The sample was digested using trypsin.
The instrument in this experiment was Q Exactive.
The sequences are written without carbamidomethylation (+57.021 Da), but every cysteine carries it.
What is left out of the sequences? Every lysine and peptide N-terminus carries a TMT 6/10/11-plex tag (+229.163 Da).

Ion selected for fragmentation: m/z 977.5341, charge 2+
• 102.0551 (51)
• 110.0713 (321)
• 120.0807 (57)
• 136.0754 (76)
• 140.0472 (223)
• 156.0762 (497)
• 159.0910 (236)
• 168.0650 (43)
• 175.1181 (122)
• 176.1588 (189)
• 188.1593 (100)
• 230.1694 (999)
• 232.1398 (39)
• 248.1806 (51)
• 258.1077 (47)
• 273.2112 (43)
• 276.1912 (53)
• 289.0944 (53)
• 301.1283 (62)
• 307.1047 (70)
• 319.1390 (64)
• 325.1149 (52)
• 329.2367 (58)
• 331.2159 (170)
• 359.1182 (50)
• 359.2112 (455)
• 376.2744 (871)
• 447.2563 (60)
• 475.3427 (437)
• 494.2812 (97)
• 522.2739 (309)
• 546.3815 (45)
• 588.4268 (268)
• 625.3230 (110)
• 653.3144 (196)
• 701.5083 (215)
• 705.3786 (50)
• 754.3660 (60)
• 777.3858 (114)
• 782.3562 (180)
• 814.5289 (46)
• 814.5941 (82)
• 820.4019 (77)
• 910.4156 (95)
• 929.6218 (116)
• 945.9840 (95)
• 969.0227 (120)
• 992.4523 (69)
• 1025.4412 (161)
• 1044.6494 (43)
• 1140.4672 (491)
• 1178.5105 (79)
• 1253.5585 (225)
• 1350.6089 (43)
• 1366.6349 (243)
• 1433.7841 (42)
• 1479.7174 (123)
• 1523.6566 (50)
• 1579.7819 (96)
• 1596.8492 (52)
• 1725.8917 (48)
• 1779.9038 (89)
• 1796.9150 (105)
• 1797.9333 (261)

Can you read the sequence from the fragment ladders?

Precursor m/z = 977.5341, charge = 2+, neutral mass = 1953.054 Da.

In the y series, reading runs from the C-terminus and begins at water plus a proton (19.018):
y1 376.2744: +357.2566 = K(+229.16)
y2 475.3427: +99.0683 = V
y3 588.4268: +113.0841 = L/I
y4 701.5083: +113.0815 = L/I
y5 814.5941: +113.0858 = L/I
y6 929.6218: +115.0277 = D
y7 1044.6494: +115.0276 = D
Whole peptide (MH+) minus the last y ion: 909.41 = residues left unassigned

b ladder from the N-terminus, baseline proton = 1.007:
b1 359.2112: +358.2039 = E with the terminal +229.16
b2 522.2739: +163.0627 = Y
b3 653.3144: +131.0405 = M
b4 782.3562: +129.0418 = E
b5 910.4156: +128.0594 = Q
b6 1025.4412: +115.0256 = D
b7 1140.4672: +115.0260 = D
b8 1253.5585: +113.0913 = L/I
b9 1366.6349: +113.0764 = L/I
b10 1479.7174: +113.0825 = L/I
Subtract the last b ion from the whole peptide (MH+, less water): 456.33 = a gap (could be K(+229.16) + V, in either order)

The matched peptide is EYMEQDDILIVK, calculated mass 1953.053 Da. Telling L from I takes more than these masses.

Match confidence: almost certain, 99%
What each peak is: y1 (376.2744) | y2 (475.3427) | y3 (588.4268) | y4 (701.5083) | y5 (814.5941) | y6 (929.6218) | y7 (1044.6494) | b1 (359.2112) | b2 (522.2739) | b3 (653.3144) | b4 (782.3562) | b5 (910.4156) | b6 (1025.4412) | b7 (1140.4672) | b8 (1253.5585) | b9 (1366.6349) | b10 (1479.7174) | a1 (331.2159) | a2 (494.2812) | a3 (625.3230) | a4 (754.3660) | prec-17^2+ (969.0227) | EQ internal (258.1077) | QDD internal (359.1182) | imm. E (102.0551) | imm. Y (136.0754) | tag ion (230.1694)